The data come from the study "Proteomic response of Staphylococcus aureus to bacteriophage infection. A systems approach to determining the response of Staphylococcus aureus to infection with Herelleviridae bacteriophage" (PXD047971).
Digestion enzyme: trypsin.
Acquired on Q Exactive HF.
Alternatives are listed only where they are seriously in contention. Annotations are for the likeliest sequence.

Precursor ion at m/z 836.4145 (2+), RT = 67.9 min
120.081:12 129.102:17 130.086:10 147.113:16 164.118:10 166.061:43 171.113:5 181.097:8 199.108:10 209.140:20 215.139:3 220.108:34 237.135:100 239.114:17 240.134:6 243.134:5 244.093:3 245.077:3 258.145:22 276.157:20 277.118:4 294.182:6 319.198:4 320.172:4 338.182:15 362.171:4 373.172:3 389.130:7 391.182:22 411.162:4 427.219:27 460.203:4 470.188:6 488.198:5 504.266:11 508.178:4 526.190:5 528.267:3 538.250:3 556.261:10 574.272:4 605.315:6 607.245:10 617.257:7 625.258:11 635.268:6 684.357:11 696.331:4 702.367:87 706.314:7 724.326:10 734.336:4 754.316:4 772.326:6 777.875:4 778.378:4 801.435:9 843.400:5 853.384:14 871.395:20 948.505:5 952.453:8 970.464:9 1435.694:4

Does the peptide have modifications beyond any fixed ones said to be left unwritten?
Modifications to report: none.

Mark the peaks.
y1 = 147.113, y2 = 276.157, y3 = 391.182, y4 = 504.266, y5 = 605.315, y6 = 702.367, y7 = 801.435, y8 = 948.505, y13 = 1435.694, b2 = 237.135, b3 = 338.182, b6 = 625.258, b7 = 724.326, b8 = 871.395, b9 = 970.464, y1-H2O = 129.102, y1-NH3 = 130.086, y2-H2O = 258.145, y3-H2O = 373.172, y6-H2O = 684.357, y14-H2O²⁺ = 777.875, b3-H2O = 320.172, b6-H2O = 607.245, b7-H2O = 706.314, b8-H2O = 853.384, b9-H2O = 952.453, a2 = 209.140, a7 = 696.331, a8 = 843.400, internal PT-CO = 171.113, internal PT-H2O = 181.097, internal PT = 199.108, internal TI = 215.139, internal HT = 239.114, internal DE = 245.077, internal DVF = 362.171, internal TGDD = 389.130, internal HTGD = 411.162, internal PTID = 427.219, internal PTIDE = 556.261, imm F = 120.081, y14-H2O²⁺ 13C = 778.378

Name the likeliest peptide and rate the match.
VHTGDDVFVPTIDEK
Confidence: high
Alternative assignments: none in contention

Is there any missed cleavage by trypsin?
No.

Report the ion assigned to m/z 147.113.
mz=147.113; ion=y1; description=the last residue (K), charge 1+